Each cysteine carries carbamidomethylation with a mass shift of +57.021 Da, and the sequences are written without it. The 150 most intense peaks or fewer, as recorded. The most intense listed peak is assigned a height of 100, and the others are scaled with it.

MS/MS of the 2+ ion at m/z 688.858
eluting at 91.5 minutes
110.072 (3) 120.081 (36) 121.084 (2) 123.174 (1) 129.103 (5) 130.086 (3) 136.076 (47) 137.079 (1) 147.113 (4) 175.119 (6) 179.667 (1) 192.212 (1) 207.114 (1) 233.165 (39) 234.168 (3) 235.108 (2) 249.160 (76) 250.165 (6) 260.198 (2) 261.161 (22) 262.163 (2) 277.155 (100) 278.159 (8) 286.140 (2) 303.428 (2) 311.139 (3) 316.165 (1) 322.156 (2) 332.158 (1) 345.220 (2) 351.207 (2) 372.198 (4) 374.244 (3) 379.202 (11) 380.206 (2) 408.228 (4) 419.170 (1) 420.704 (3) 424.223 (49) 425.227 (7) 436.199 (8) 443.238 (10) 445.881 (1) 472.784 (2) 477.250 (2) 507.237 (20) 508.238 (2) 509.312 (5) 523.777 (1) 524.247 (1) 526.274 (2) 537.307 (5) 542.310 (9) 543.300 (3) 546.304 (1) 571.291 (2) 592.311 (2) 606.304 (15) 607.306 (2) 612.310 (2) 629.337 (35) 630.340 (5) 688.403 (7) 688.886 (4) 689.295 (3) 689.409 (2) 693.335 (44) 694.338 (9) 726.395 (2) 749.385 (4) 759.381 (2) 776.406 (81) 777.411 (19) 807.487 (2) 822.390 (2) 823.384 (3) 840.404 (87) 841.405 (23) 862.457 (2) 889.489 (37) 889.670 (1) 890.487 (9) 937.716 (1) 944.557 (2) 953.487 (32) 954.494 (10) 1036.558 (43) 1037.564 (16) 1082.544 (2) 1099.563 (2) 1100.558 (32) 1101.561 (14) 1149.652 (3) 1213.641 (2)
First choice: YLFIFSVANM(ox)R
Probability correct: 0.99
Modified residues: oxidation on M10
Formula: C65H97N15O16S
Explained intensity: 91%
Cleavages seen: 10 of 10
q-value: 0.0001
Organism: Homo sapiens
Observed mass: 1375.701 Da
What each peak is:
mz,ion
277.155,b(2)
840.404,y(7)
776.406,y(7)-64
249.160,a(2)
424.223,b(3)
136.076,imm(Y)
693.335,y(6)
1036.558,y(9)-64
233.165,int LF-28
889.489,y(8)-64
120.081,imm(F)
629.337,y(6)-64
1100.558,y(9)
953.487,y(8)
841.405,y(7) 13C
261.161,int LF
507.237,y(4)
777.411,y(7)-64 13C
1037.564,y(9)-64 13C
606.304,y(5)
1101.561,y(9) 13C
443.238,y(4)-64
954.494,y(8) 13C
890.487,y(8)-64 13C
694.338,y(6) 13C
542.310,y(5)-64
278.159,b(2) 13C
436.199,y(3)
425.227,b(3) 13C
250.165,a(2) 13C
175.119,y(1)
509.312,a(4)
630.340,y(6)-64 13C
537.307,b(4)
408.228,int FIF
372.198,y(3)-64
420.704,y(7)^2
374.244,int LFI
823.384,y(7)-17
1149.652,y(10)-64
234.168,int LF-28 13C
607.306,y(5) 13C
477.250,y(8)^2
508.238,y(4) 13C
822.390,y(7)-18
322.156,y(2)
262.163,int LF 13C
1213.641,y(10)
121.084,imm(F) 13C
1082.544,y(9)-18
235.108,int FS
419.170,y(3)-17
137.079,imm(Y) 13C
207.114,int FS-28

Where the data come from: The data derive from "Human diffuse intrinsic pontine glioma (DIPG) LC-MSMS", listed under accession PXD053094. Material from Homo sapiens was analysed. Experimental condition: material: anti-Flag immunoprecipitate from whole-cell lysate; extract: Flag affinity pull-down, SDS-PAGE gel bands. The proteins underwent trypsin digestion. These are HCD spectra acquired on Q Exactive HF.